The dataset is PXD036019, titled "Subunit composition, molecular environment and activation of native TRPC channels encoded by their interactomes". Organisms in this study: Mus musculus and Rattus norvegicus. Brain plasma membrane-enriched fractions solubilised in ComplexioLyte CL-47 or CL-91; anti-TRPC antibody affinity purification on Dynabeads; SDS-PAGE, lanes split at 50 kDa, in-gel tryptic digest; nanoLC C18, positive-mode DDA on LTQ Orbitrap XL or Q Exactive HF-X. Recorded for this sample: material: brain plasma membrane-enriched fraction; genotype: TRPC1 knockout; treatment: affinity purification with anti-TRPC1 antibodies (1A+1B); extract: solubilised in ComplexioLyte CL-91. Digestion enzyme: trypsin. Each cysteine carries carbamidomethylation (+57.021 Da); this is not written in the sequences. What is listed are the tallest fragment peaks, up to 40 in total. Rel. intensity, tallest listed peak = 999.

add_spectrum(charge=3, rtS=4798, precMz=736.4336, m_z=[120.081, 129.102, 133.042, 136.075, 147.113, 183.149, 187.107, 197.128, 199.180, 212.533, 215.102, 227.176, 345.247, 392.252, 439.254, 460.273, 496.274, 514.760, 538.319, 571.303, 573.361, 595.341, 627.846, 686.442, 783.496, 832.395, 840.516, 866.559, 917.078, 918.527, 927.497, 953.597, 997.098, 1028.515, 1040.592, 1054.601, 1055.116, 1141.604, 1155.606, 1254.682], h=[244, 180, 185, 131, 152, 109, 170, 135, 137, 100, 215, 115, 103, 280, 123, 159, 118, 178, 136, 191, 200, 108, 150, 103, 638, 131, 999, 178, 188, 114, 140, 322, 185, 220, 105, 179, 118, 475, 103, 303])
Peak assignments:
147.113,y1+ +K
345.247,y3+ +VV
460.273,y4+ +D
573.361,y5+ +L
686.442,y6+ +L
783.496,y7+ +P
392.252,y7++
840.516,y8+ +G
953.597,y9+ +L
866.559,y16++
917.078,y17++ +T
997.098,y18++ +C
1054.601,y19++ +D
215.102,b2+ +VD
832.395,b7+
1028.515,b9+ +PV
514.760,b9++
1141.604,b10+ +L
571.303,b10++
1254.682,b11+ +L
627.846,b11++
129.102,y1-H2O+
187.107,a2+
197.128,internal PV
199.180,internal LL-CO
227.176,internal LL
439.254,internal PLLD
538.319,internal PLLDV
133.042,imm(C(cam))
1055.116,y19++ isotope
Best match: VDCTSLRPVLLLGPLLDVVK
Match confidence: uncertain, 50%
Also possible: VDCTSLRPVLILGPLLDVVK - uncertain, 50%
The I/L forms fit the peaks equally well.
Neutral mass: 2206.279 Da